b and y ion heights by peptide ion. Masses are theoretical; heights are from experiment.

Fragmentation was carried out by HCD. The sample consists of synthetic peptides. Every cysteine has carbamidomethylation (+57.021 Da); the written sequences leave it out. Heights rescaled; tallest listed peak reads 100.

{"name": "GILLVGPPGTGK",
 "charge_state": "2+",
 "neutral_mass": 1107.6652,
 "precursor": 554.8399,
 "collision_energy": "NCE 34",
 "peak_mz": [147.113, 171.113, 204.134, 278.658, 284.197, 305.182, 362.203, 397.281, 459.256, 496.349, 556.309, 613.330, 712.399, 825.483, 938.567],
 "relInt": [15, 32, 3, 2, 64, 4, 2, 11, 18, 2, 63, 100, 53, 24, 8],
 "annotation": ["y(1)", "b(2)", "y(2)", "y(6)^2+", "b(3)", "y(3)", "y(4)", "b(4)", "y(5)", "b(5)", "y(6)", "y(7)", "y(8)", "y(9)", "y(10)"]}

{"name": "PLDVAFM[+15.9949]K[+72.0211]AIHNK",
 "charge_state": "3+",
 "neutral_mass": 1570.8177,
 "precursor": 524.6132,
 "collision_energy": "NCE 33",
 "peak_mz": [131.081, 147.113, 211.144, 261.156, 326.171, 398.215, 425.239, 465.247, 496.277, 511.299, 538.781, 574.300, 582.336, 623.834, 643.345, 681.348, 737.890, 782.452, 929.487, 1061.534, 1076.556, 1147.593],
 "relInt": [7, 79, 56, 76, 100, 99, 35, 22, 67, 49, 18, 29, 83, 12, 39, 25, 16, 82, 39, 12, 33, 27],
 "annotation": ["y(2)^2+", "y(1)", "b(2)", "y(2)", "b(3)", "y(3)", "b(4)", "y(7)^2+", "b(5)", "y(4)", "y(8)^2+", "y(9)^2+", "y(5)", "y(10)^2+", "b(6)", "y(11)^2+", "y(12)^2+", "y(6)", "y(7)", "b(9)", "y(8)", "y(9)"]}

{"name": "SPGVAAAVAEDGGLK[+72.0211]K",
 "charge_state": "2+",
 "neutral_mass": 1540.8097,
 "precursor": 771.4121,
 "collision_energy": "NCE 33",
 "peak_mz": [147.113, 185.092, 242.114, 341.182, 347.229, 412.219, 460.313, 483.256, 517.334, 554.293, 574.356, 653.362, 689.383, 727.896, 818.425, 889.463, 988.531, 1059.568, 1130.605, 1201.642, 1300.711, 1357.732],
 "relInt": [30, 22, 89, 35, 36, 24, 9, 15, 9, 20, 44, 7, 20, 4, 29, 68, 59, 59, 68, 100, 6, 23],
 "annotation": ["y(1)", "b(2)", "b(3)", "b(4)", "y(2)", "b(5)", "y(3)", "b(6)", "y(4)", "b(7)", "y(5)", "b(8)", "y(6)", "y(15)^2+", "y(7)", "y(8)", "y(9)", "y(10)", "y(11)", "y(12)", "y(13)", "y(14)"]}

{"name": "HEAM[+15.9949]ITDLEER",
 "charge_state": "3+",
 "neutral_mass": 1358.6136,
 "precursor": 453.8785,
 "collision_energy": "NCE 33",
 "peak_mz": [175.119, 243.094, 267.109, 273.648, 304.162, 338.146, 350.160, 433.204, 485.181, 546.288, 598.265, 661.315, 699.313, 762.363, 814.340, 875.447],
 "relInt": [53, 16, 34, 1, 59, 55, 15, 43, 92, 73, 16, 100, 1, 38, 6, 3],
 "annotation": ["y(1)", "b(4)^2+", "b(2)", "y(4)^2+", "y(2)", "b(3)", "b(6)^2+", "y(3)", "b(4)", "y(4)", "b(5)", "y(5)", "b(6)", "y(6)", "b(7)", "y(7)"]}

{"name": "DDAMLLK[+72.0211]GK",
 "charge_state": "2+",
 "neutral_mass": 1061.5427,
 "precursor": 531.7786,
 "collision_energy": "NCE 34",
 "peak_mz": [147.113, 204.134, 231.061, 302.098, 315.713, 381.233, 404.250, 433.139, 474.265, 517.334, 546.223, 630.419, 659.307, 761.459, 832.496, 947.523],
 "relInt": [10, 31, 100, 96, 1, 1, 85, 13, 1, 85, 4, 96, 1, 52, 29, 1],
 "annotation": ["y(1)", "y(2)", "b(2)", "b(3)", "y(5)^2+", "y(6)^2+", "y(3)", "b(4)", "y(8)^2+", "y(4)", "b(5)", "y(5)", "b(6)", "y(6)", "y(7)", "y(8)"]}

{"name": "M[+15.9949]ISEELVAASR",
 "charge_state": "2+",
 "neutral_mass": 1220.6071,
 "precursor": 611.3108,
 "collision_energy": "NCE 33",
 "peak_mz": [175.119, 261.127, 262.151, 333.188, 348.159, 404.225, 477.201, 503.294, 606.244, 616.378, 719.328, 745.420, 874.463, 961.495, 1074.579],
 "relInt": [11, 17, 5, 10, 7, 17, 2, 16, 3, 17, 1, 18, 20, 100, 8],
 "annotation": ["y(1)", "b(2)", "y(2)", "y(3)", "b(3)", "y(4)", "b(4)", "y(5)", "b(5)", "y(6)", "b(6)", "y(7)", "y(8)", "y(9)", "y(10)"]}

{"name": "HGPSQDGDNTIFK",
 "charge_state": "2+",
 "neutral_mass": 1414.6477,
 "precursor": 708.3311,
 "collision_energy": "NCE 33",
 "peak_mz": [147.113, 195.088, 294.181, 379.172, 407.265, 454.678, 505.202, 507.231, 508.313, 611.291, 622.258, 622.356, 639.802, 679.279, 737.383, 794.306, 794.404, 908.349, 909.431, 1009.397, 1037.490, 1122.481, 1124.522, 1221.575, 1269.549, 1278.596],
 "relInt": [50, 100, 94, 8, 14, 5, 44, 9, 5, 10, 21, 16, 8, 5, 4, 29, 34, 25, 21, 58, 7, 42, 19, 57, 17, 47],
 "annotation": ["y(1)", "b(2)", "y(2)", "b(4)", "y(3)", "b(9)^2+", "b(10)^2+", "b(5)", "y(4)", "y(11)^2+", "b(6)", "y(5)", "y(12)^2+", "b(7)", "y(6)", "b(8)", "y(7)", "b(9)", "y(8)", "b(10)", "y(9)", "b(11)", "y(10)", "y(11)", "b(12)", "y(12)"]}

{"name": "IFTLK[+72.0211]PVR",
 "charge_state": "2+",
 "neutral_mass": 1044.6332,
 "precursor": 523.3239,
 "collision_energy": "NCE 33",
 "peak_mz": [175.119, 261.160, 274.187, 286.182, 342.724, 362.207, 371.240, 393.248, 571.356, 684.440, 785.488, 932.556],
 "relInt": [29, 17, 8, 3, 3, 4, 31, 3, 33, 26, 100, 25],
 "annotation": ["y(1)", "b(2)", "y(2)", "y(4)^2+", "y(5)^2+", "b(3)", "y(3)", "y(6)^2+", "y(4)", "y(5)", "y(6)", "y(7)"]}

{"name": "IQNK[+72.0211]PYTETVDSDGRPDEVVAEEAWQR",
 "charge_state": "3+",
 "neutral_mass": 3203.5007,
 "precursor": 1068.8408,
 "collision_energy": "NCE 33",
 "peak_mz": [175.119, 242.150, 356.193, 556.309, 560.294, 689.337, 821.403, 922.432, 979.946, 1080.004, 1144.525, 1195.049, 1216.596, 1276.580, 1325.107, 1425.165, 1428.675, 1482.186],
 "relInt": [9, 22, 11, 7, 6, 4, 28, 20, 5, 9, 6, 13, 13, 6, 100, 6, 6, 15],
 "annotation": ["y(1)", "b(2)", "b(3)", "b(4)", "y(4)", "y(5)", "y(14)^2+", "y(16)^2+", "y(17)^2+", "y(19)^2+", "y(20)^2+", "y(21)^2+", "y(10)", "y(22)^2+", "y(23)^2+", "y(24)^2+", "y(12)", "y(25)^2+"]}

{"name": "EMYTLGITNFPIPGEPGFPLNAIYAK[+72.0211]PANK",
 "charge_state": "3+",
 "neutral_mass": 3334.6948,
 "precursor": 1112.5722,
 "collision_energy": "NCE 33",
 "peak_mz": [147.113, 261.090, 261.156, 332.193, 424.154, 429.246, 432.235, 525.201, 581.317, 629.362, 638.285, 686.385, 695.307, 700.399, 759.919, 808.391, 836.956, 863.462, 901.478, 909.439, 976.546, 978.515, 1023.482, 1047.583, 1083.583, 1157.118, 1161.626, 1170.550, 1267.603, 1274.710, 1371.763, 1380.687, 1518.832, 1534.761, 1575.853, 1663.804, 1672.906, 1858.970, 1956.023],
 "relInt": [3, 6, 14, 5, 3, 100, 1, 3, 3, 20, 2, 5, 8, 16, 2, 5, 15, 35, 1, 4, 16, 8, 2, 11, 1, 1, 13, 11, 1, 3, 33, 2, 2, 1, 1, 1, 8, 1, 2],
 "annotation": ["y(1)", "b(2)", "y(2)", "y(3)", "b(3)", "y(4)", "y(7)^2+", "b(4)", "y(10)^2+", "y(5)", "b(5)", "y(12)^2+", "b(6)", "y(6)", "y(13)^2+", "b(7)", "y(15)^2+", "y(7)", "y(16)^2+", "b(8)", "y(8)", "y(18)^2+", "b(9)", "y(9)", "y(20)^2+", "y(21)^2+", "y(10)", "b(10)", "b(11)", "y(11)", "y(12)", "b(12)", "y(13)", "b(14)", "y(14)", "b(15)", "y(15)", "y(17)", "y(18)"]}